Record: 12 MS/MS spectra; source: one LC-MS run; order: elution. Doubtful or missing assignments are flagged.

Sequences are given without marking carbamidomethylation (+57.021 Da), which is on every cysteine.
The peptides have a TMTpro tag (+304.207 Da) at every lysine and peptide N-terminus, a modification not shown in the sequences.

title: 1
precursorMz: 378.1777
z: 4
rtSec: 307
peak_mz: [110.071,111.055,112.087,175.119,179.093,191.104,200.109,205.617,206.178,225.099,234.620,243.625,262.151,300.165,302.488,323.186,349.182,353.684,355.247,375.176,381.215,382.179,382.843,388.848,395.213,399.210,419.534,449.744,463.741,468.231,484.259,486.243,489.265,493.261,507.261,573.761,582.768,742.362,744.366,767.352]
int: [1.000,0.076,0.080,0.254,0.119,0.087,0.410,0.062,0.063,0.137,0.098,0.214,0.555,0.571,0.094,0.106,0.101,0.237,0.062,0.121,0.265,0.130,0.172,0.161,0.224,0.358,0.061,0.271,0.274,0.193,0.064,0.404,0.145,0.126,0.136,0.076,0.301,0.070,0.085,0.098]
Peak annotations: [(110.071, "imm. H"), (262.151, "y2"), (200.109, "y3²⁺"), (486.243, "y4"), (399.210, "y3"), (463.741, "b6-H3PO4²⁺"), (175.119, "y1"), (353.684, "precursor-H3PO4⁴⁺"), (395.213, "b5-H3PO4²⁺"), (243.625, "y4²⁺"), (468.231, "y4-H2O"), (489.265, "b2-H3PO4"), (225.099, "internal-SH"), (507.261, "b7-H3PO4²⁺"), (382.179, "y3-NH3"), (375.176, "y7-H2O²⁺"), (323.186, "b3-H3PO4²⁺"), (234.620, "y4-H2O²⁺"), (767.352, "y7"), (191.104, "y3-H2O²⁺"), (112.087, "imm. R-NH3")]
Candidate sequences: {"S[Phospho]DRGSHSHSR": "fairly high, 90%", "SDRGS[Phospho]HSHSR": "very low, 10%"}
Elemental formula: C50[13C]7H94N21[15N]2O23P
Bond coverage: 5 of 9

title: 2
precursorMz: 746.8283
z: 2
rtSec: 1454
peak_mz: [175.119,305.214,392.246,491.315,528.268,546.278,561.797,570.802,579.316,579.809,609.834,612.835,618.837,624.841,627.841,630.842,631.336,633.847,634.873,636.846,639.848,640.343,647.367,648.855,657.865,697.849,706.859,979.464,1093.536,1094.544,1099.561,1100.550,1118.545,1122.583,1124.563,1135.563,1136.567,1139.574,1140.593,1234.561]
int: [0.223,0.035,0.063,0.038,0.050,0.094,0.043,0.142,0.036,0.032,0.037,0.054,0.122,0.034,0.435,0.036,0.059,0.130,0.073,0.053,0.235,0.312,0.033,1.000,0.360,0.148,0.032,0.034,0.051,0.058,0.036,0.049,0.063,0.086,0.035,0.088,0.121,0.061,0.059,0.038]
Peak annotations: [(175.119, "y1"), (697.849, "precursor-H3PO4²⁺"), (392.246, "b1"), (491.315, "b2"), (305.214, "intact tag"), (647.367, "b4-H3PO4")]
Candidate sequences: {"SVS[Phospho]SSS[Phospho]YRR": "very low, 20%", "SVS[Phospho]SS[Phospho]SYRR": "very low, 15%", "SVSS[Phospho]SS[Phospho]YRR": "very low, 10%", "SVSS[Phospho]S[Phospho]SYRR": "very low, 10%"}

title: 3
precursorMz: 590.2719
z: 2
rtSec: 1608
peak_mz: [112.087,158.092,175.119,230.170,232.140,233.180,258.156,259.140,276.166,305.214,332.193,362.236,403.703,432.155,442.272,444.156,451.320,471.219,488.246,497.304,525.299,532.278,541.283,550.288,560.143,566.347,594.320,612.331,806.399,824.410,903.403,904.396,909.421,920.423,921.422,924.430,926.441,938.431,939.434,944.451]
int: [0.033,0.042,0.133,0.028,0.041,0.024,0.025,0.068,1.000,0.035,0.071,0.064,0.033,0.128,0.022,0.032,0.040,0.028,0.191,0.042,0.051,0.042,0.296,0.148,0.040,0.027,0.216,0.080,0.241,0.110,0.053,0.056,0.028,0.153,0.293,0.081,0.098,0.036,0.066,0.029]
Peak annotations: [(276.166, "y2"), (541.283, "precursor-H3PO4²⁺"), (806.399, "b5-H3PO4"), (594.320, "b3-H3PO4"), (488.246, "y4"), (175.119, "y1"), (259.140, "y2-NH3"), (362.236, "b1"), (525.299, "b2"), (497.304, "a2"), (158.092, "y1-NH3"), (305.214, "intact tag"), (112.087, "imm. R-NH3"), (471.219, "y4-NH3"), (258.156, "y2-H2O")]
Candidate sequences: {"GYS[Phospho]PDTR": "high, 99%"}
Elemental formula: C41[13C]7H76N11[15N]2O19P
Bond coverage: 5 of 6

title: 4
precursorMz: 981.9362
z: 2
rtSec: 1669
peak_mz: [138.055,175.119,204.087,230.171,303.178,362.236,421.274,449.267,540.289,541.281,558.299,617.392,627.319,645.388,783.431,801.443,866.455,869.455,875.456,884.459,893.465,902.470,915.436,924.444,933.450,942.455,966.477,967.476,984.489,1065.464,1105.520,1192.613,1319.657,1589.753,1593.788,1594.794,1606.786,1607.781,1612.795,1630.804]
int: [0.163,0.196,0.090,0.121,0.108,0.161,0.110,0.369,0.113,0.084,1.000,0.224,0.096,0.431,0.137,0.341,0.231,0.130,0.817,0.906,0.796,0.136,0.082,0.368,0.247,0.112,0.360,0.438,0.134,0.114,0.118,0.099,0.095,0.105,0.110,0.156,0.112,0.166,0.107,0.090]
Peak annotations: [(558.299, "y5"), (967.476, "y9-H3PO4 M+1"), (645.388, "b4"), (449.267, "b2"), (966.477, "y9-H3PO4"), (801.443, "b6-H3PO4"), (617.392, "a4"), (175.119, "y1"), (362.236, "b1"), (540.289, "y5-H2O"), (421.274, "a2"), (303.178, "y2"), (627.319, "y6-H3PO4")]
Candidate sequences: {"GSPVSS[Phospho]PQNS[Phospho]PGTQR": "fairly high, 85%", "GSPVS[Phospho]SPQNS[Phospho]PGTQR": "very low, 10%"}
Elemental formula: C68[13C]7H126N22[15N]2O33P2
Bond coverage: 6 of 14

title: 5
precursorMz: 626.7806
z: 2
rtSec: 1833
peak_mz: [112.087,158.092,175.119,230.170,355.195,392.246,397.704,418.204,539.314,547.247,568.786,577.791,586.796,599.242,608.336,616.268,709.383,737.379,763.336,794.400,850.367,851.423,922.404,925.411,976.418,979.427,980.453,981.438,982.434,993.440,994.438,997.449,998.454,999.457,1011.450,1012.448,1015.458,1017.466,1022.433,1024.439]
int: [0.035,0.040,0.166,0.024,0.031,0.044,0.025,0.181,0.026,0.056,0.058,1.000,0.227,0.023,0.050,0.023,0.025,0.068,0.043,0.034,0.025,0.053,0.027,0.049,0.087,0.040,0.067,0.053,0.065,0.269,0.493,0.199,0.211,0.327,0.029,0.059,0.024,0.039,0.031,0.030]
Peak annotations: [(577.791, "precursor-H3PO4²⁺"), (418.204, "y4"), (175.119, "y1"), (737.379, "b4-H3PO4"), (547.247, "y5"), (851.423, "b6-H3PO4"), (608.336, "b3-H3PO4"), (392.246, "b1"), (763.336, "y7-H3PO4"), (158.092, "y1-NH3"), (112.087, "imm. R-NH3"), (794.400, "b5-H3PO4"), (539.314, "b2"), (616.268, "y6-H3PO4")]
Candidate sequences: {"SFS[Phospho]EGGER": "high, 99%"}
Elemental formula: C43[13C]7H79N12[15N]2O21P
Bond coverage: 5 of 7

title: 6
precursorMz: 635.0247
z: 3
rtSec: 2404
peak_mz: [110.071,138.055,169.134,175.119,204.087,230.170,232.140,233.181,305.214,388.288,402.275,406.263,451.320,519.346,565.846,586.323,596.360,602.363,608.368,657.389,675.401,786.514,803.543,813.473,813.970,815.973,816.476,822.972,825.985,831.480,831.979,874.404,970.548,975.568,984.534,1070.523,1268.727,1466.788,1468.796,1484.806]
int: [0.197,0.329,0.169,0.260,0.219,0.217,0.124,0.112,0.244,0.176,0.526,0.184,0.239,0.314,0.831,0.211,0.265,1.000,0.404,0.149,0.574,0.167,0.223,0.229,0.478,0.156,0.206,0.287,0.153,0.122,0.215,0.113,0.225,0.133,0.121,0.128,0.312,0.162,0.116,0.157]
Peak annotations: [(602.363, "precursor-H3PO4³⁺"), (565.846, "y7²⁺"), (675.401, "b4-H3PO4"), (402.275, "y4²⁺"), (519.346, "b2"), (175.119, "y1"), (305.214, "intact tag"), (803.543, "y4"), (406.263, "b1"), (786.514, "y4-NH3")]
Candidate sequences: {"TLSS[Phospho]PTEPVKR": "medium, 80%", "TLS[Phospho]SPTEPVKR": "very low, 20%"}

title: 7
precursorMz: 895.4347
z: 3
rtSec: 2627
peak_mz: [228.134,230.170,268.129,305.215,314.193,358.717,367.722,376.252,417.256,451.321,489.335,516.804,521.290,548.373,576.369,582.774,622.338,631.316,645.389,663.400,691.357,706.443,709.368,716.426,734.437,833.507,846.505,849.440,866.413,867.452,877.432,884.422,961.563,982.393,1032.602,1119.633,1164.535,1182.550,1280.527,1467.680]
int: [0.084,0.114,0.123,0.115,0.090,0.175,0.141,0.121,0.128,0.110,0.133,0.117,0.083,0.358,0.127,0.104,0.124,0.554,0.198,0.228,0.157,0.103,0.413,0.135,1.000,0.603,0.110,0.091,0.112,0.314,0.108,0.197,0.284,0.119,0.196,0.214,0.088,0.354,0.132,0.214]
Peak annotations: [(734.437, "b5"), (833.507, "b6"), (631.316, "y6"), (548.373, "a3"), (1182.550, "y13-H3PO4"), (961.563, "b7"), (663.400, "b4"), (1467.680, "y16-H3PO4"), (1119.633, "b9"), (645.389, "b4-H2O"), (884.422, "y9-H3PO4"), (1032.602, "b8"), (716.426, "b5-H2O"), (489.335, "b2"), (1280.527, "y13"), (576.369, "b3"), (376.252, "b1"), (982.393, "y9"), (305.215, "intact tag"), (706.443, "a5"), (228.134, "internal-VQ")]
Candidate sequences: {"ALSSAVQASPTSPGGSPSS[Phospho]PSSGQR": "fairly high, 85%", "ALSSAVQASPTSPGGSPS[Phospho]SPSSGQR": "very low, 10%"}
Elemental formula: C101[13C]7H180N31[15N]2O44P
Bond coverage: 12 of 24

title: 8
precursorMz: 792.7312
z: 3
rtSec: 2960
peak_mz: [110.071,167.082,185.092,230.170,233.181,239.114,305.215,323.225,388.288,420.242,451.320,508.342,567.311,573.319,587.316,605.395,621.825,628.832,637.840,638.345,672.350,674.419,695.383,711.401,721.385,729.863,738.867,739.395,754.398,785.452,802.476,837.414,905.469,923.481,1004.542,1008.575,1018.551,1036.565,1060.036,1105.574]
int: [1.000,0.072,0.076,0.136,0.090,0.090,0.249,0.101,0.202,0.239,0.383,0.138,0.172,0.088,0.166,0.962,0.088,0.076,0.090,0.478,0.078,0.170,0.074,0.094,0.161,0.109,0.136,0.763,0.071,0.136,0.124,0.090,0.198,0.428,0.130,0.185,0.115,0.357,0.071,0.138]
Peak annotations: [(110.071, "imm. H"), (605.395, "y3"), (739.395, "b4"), (638.345, "b3"), (923.481, "b6"), (451.320, "y1"), (1036.565, "b7"), (305.215, "intact tag"), (420.242, "b1"), (905.469, "b6-H2O"), (1008.575, "a7"), (567.311, "b2"), (674.419, "y4-H3PO4"), (587.316, "b8²⁺"), (721.385, "b4-H2O"), (508.342, "y2"), (1105.574, "y8-H3PO4"), (738.867, "b11²⁺"), (1004.542, "y7-H3PO4"), (802.476, "y5-H3PO4"), (1018.551, "b7-H2O"), (729.863, "b11-H2O²⁺"), (711.401, "a4"), (837.414, "b13-H3PO4²⁺"), (637.840, "b9²⁺"), (239.114, "internal-HT"), (621.825, "y9-H3PO4²⁺"), (672.350, "b10-H2O²⁺"), (185.092, "internal-PS"), (628.832, "b9-H2O²⁺"), (167.082, "internal-PS-H2O")]
Candidate sequences: {"DFATPSLHTSDQS[Phospho]PGK": "high, 98%"}
Elemental formula: C88[13C]14H161N22[15N]4O36P
Bond coverage: 12 of 15

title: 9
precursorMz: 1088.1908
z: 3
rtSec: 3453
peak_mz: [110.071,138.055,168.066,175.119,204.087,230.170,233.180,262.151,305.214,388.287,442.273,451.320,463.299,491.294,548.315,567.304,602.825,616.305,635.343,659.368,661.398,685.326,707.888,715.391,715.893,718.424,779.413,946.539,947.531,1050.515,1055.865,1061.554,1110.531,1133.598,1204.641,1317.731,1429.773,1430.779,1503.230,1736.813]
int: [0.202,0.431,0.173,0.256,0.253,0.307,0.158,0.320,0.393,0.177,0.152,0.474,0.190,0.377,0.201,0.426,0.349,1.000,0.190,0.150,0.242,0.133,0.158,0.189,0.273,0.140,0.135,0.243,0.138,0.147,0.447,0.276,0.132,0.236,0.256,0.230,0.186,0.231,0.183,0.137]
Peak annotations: [(616.305, "y5"), (305.214, "intact tag"), (491.294, "b1"), (262.151, "y2"), (1061.554, "b7"), (715.893, "y10-H3PO4²⁺ M+1"), (175.119, "y1"), (946.539, "b6"), (661.398, "b3"), (1430.779, "y10-H3PO4 M+1"), (548.315, "b2"), (463.299, "a1"), (715.391, "y10-H3PO4²⁺"), (1429.773, "y10-H3PO4"), (718.424, "b4"), (685.326, "y6-H3PO4")]
Candidate sequences: {"WGLGLDDEGSSQGEPQSKS[Phospho]PQESR": "fairly high, 95%"}
Elemental formula: C122[13C]14H215N34[15N]4O52P
Bond coverage: 9 of 23

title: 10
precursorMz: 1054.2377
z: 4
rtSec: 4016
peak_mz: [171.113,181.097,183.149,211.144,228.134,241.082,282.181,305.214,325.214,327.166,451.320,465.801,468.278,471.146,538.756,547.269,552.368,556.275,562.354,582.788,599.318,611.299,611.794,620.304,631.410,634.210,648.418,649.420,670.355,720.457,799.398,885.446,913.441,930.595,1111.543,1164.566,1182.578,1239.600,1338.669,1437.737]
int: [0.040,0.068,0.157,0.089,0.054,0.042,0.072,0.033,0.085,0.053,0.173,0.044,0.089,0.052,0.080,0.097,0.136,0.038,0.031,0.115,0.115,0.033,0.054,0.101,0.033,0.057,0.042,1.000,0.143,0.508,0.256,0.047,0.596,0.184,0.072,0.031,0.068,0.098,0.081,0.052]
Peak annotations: [(649.420, "y3"), (913.441, "b5"), (720.457, "y4"), (799.398, "b4"), (930.595, "y6"), (451.320, "y1"), (183.149, "internal-PI-CO"), (670.355, "b3"), (552.368, "y2"), (599.318, "b2"), (1239.600, "b9"), (211.144, "internal-PI"), (468.278, "b1"), (325.214, "y3²⁺"), (1338.669, "b10"), (282.181, "internal-PIA"), (1111.543, "b7"), (1182.578, "b8"), (228.134, "internal-VQ"), (327.166, "internal-PTAG"), (1437.737, "b11"), (885.446, "a5"), (465.801, "y6²⁺"), (305.214, "intact tag"), (631.410, "y3-H2O"), (1164.566, "b8-H2O")]
Candidate sequences: {"YMAENPTAGVVQEEEEDNLEYDS[Phospho]DGNPIAPTK": "medium, 75%", "YMAENPTAGVVQEEEEDNLEY[Phospho]DSDGNPIAPTK": "very low, 15%"}

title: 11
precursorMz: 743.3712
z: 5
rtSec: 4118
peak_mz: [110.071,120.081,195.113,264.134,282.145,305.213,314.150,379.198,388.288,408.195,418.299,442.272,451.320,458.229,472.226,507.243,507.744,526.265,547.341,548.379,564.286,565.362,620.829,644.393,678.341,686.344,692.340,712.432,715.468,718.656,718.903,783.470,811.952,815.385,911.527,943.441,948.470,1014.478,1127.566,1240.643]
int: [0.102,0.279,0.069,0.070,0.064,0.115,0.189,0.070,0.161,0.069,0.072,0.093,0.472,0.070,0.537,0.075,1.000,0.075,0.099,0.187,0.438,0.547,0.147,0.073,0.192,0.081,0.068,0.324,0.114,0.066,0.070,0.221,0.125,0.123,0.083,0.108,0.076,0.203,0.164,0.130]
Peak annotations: [(507.744, "b6²⁺"), (565.362, "y2"), (472.226, "b5²⁺"), (451.320, "y1"), (564.286, "b7²⁺"), (712.432, "y3"), (120.081, "imm. F"), (783.470, "y4"), (1014.478, "b6"), (678.341, "b9²⁺"), (1127.566, "b7"), (620.829, "b8²⁺"), (1240.643, "b8"), (811.952, "y12²⁺"), (815.385, "b4"), (305.213, "intact tag"), (943.441, "b5"), (110.071, "imm. H"), (442.272, "b1"), (911.527, "y5"), (686.344, "b3"), (526.265, "internal-PPSPF"), (379.198, "internal-PPPS"), (264.134, "internal-PPS-H2O"), (195.113, "internal-PP"), (408.195, "b4²⁺"), (282.145, "internal-PPS")]
Candidate sequences: {"HEDEQALLDQNSQT[Phospho]PPPSPFSVQAFNK": "low, 55%", "HEDEQALLDQNS[Phospho]QTPPPSPFSVQAFNK": "very low, 35%", "HEDEQALLDQNSQTPPPS[Phospho]PFSVQAFNK": "very low, 5%"}

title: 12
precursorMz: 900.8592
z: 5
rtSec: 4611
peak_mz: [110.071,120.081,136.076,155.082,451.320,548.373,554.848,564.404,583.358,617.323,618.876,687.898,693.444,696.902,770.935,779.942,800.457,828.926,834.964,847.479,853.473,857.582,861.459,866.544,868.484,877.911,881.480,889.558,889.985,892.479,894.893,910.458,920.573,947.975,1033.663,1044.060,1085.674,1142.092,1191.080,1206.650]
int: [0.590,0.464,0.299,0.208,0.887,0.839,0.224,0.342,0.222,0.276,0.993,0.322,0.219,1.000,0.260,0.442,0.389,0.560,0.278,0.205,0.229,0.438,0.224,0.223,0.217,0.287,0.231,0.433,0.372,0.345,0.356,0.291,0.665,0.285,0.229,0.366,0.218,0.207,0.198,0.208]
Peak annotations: [(696.902, "b8-H3PO4²⁺"), (618.876, "b6²⁺"), (451.320, "y1"), (920.573, "y6"), (110.071, "imm. H"), (828.926, "b10-H2O²⁺"), (120.081, "imm. F"), (800.457, "y13²⁺"), (1044.060, "y18-H3PO4²⁺"), (892.479, "y15-H3PO4²⁺"), (564.404, "y2"), (136.076, "imm. Y"), (910.458, "b11-H2O²⁺"), (947.975, "b12²⁺"), (834.964, "y14-H3PO4²⁺"), (1033.663, "y7"), (554.848, "b4²⁺"), (583.358, "b5²⁺"), (693.444, "y3"), (155.082, "internal-GP")]
Candidate sequences: {"KEELGASS[Phospho]PSYGPPNLGFVDS[Phospho]PSSGTHLGGLELK": "medium, 75%", "KEELGAS[Phospho]SPSYGPPNLGFVDS[Phospho]PSSGTHLGGLELK": "very low, 10%"}

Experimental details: Species sampled: Homo sapiens. Sample conditions: strain: HEC-50B; material: cells; time: 12 days culture; extract: phosphopeptides (Fe-NTA enrichment); mixed conditions: wild type and MAPK14 knockout, 2D monolayer and 3D spheroid; fraction: 4. Protein cleavage by trypsin. Instrument: Orbitrap Exploris 480; fragmentation: HCD.